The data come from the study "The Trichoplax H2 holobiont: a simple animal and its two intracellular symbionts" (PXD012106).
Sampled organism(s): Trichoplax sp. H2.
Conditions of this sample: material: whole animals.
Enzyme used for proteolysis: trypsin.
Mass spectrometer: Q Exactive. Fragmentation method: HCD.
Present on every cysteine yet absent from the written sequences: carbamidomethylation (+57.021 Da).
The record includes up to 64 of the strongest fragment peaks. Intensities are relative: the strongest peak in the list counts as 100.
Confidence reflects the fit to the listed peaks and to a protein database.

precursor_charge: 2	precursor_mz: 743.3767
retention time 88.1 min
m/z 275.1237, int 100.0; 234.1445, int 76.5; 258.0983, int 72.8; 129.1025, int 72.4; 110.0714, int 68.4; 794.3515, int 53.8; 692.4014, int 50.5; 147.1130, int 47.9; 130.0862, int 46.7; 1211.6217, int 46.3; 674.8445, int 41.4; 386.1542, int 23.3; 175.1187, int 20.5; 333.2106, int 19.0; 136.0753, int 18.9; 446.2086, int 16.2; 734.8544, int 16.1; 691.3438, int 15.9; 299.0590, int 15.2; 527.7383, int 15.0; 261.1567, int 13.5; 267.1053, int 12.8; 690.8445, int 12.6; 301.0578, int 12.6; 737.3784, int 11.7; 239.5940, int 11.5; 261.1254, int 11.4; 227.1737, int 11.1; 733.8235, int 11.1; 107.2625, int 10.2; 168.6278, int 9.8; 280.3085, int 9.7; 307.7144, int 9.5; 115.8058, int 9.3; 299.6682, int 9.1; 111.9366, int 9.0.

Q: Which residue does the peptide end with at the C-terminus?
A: That is lysine (K).

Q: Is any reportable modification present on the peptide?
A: None.

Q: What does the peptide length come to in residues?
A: Peptide length = 13 residues.

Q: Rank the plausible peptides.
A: HHETFAAPYVVSK
Confidence: secure
Competing matches: n/a

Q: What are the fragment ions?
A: y1 +K 147.1130; y2 +S 234.1445; y3 +V 333.2106; y6 +PYV 692.4014; y11 1211.6217; y12++ +H 674.8445; b2 +HH 275.1237; b7 794.3515; b8++ +P 446.2086; b9++ +Y 527.7383; y1-H2O 129.1025; y1-NH3 130.0862; b3-H2O 386.1542; prec-NH3++ 734.8544; int. HE 267.1053; imm. H 110.0714; imm. Y 136.0753

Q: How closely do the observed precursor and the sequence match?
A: Against the calculated m/z of 743.3779, the error is -1.6 ppm.